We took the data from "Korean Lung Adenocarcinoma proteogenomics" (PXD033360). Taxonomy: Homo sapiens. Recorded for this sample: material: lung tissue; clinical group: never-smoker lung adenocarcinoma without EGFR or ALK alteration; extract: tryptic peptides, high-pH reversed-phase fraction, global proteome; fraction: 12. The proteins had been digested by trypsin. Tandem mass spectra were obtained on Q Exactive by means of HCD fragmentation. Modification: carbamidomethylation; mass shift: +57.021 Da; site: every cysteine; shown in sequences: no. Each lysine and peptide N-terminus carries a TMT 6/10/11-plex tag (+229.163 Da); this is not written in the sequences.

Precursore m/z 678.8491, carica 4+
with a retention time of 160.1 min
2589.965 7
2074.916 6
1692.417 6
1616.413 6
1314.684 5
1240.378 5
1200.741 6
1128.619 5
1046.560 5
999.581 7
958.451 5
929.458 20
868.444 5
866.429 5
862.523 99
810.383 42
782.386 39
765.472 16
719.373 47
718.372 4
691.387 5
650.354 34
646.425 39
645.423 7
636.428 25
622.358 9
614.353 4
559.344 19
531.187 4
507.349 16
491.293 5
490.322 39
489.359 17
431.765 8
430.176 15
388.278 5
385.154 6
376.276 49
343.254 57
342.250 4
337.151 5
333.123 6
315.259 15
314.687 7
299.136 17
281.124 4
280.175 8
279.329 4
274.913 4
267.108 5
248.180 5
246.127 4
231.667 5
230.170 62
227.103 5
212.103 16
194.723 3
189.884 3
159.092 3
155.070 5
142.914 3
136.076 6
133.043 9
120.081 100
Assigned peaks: imm F (120.081) | imm C(cam) (133.043) | internal PN (212.103) | internal PE (227.103) | whole tag (230.170) | internal EH (267.108) | internal PNS-H2O (281.124) | internal PNS (299.136) | a1 (315.259) | internal NSM (333.123) | b1 (343.254) | y1 (376.276) | internal PNSM (430.176) | y5^2 (431.765) | y2 (489.359) | b2 (490.322) | y6-H2O^2 (491.293) | y8^2 (614.353) | a3 (622.358) | y3 (636.428) | b3 (650.354) | y4 (765.472) | a4 (782.386) | b4 (810.383) | y5 (862.523) | y6 (999.581) | y7 (1128.619)
Hits:
  LFCCFPNSMVVEHPEFLK [very strong]
Modified residues: only the fixed ones; Chemical formula: C119[13C]8H192N26[15N]2O31S3; Precursor error: -0.2 ppm; Bond coverage: 12 of 17; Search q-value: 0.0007; Protein: Isoform 3 of Gelsolin (GSN, P06396-3); Location: 4-21; Species: Homo sapiens; Order not shown by the fragments: F5-V10